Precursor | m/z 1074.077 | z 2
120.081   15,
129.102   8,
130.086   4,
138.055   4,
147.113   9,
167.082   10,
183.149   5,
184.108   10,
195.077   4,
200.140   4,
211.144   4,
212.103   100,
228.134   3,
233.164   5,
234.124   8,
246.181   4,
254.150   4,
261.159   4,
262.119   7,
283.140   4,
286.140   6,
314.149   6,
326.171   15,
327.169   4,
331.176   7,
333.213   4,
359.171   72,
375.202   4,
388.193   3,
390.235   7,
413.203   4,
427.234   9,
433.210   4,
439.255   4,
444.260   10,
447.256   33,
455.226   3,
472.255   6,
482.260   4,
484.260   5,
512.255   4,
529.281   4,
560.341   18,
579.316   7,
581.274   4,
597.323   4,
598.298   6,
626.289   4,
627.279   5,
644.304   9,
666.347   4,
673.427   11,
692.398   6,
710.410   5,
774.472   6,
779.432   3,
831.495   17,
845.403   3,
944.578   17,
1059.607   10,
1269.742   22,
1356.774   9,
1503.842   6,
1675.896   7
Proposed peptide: PNFLGDFSPIDLGTLIGGSVK
Probability: 98%
PTMs: none | Monoisotopic mass: 2146.1310 Da | Cleavages seen: 18 of 20 | Source protein: Uncharacterized protein (TDE_1642, Q73M67) | Species: Treponema denticola | Neutral mass: 2146.139 Da
Marked peaks: b2 212.103 | b3 359.171 | y5 447.256 | y13 1269.742 | y6 560.341 | y9 831.495 | y10 944.578 | int. PID 326.171 | imm(F) 120.081 | y7 673.427 | a4 444.260 | y11 1059.607 | a2 184.108 | b6 644.304 | y14 1356.774 | y1 147.113 | int. NF-CO 234.124 | y1-H2O 129.102 | y17 1675.896 | a3 331.176 | y4 390.235 | int. NF 262.119 | y8 774.472 | int. LGD 286.140 | b4 472.255 | y15 1503.842 | int. PI-CO 183.149 | int. FL-CO 233.164 | b6-NH3 627.279 | int. SPID 413.203 | b5 529.281 | int. PIDL 439.255 | b5-NH3 512.255 | int. FL 261.159 | y3 333.213 | b6-H2O 626.289 | y2 246.181 | int. PIDLGT 597.323 | int. FLGD 433.210 | int. NFL 375.202 | int. PI 211.144 | y1-NH3 130.086 | b2-NH3 195.077 | int. IGG 228.134 | b4-NH3 455.226

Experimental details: Sample from Treponema denticola ATCC 35405. The sample: strain: ATCC 35405. Protease used: trypsin. MS instrument: Q Exactive.